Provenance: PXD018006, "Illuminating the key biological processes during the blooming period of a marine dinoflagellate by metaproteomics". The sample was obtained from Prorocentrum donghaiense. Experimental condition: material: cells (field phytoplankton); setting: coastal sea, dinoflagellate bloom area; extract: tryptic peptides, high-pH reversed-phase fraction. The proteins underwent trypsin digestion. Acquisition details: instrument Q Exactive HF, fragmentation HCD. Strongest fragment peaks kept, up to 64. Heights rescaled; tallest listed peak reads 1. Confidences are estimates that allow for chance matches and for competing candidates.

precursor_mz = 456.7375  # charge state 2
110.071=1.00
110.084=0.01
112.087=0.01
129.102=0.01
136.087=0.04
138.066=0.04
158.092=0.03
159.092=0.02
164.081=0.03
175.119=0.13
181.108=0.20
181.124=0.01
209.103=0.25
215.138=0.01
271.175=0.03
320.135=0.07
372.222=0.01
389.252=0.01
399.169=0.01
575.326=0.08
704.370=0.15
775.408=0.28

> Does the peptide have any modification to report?
No, none to report.

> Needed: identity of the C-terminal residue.
R (arginine).

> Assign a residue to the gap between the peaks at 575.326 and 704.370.
The step is 129.044; glutamate (E) has residue mass 129.043 and matches it.

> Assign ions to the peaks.
175.119 y1 +R, 389.252 y3 +TL, 575.326 y4 +W, 704.370 y5 +E, 775.408 y6 +A, 209.103 b2 +HA, 158.092 y1-NH3, 271.175 y2-NH3, 372.222 y3-NH3, 320.135 b3-H2O, 181.108 a2, 215.138 internal TL, 110.071 imm H, 112.087 imm R-NH3, 159.092 imm W

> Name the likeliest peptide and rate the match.
HAEWTLR
Chance of being right: 0.98

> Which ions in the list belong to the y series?
y1, y3, y4, y5 and y6.

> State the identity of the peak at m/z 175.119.
It is y1 at m/z 175.119: the last residue (R), charge 1+.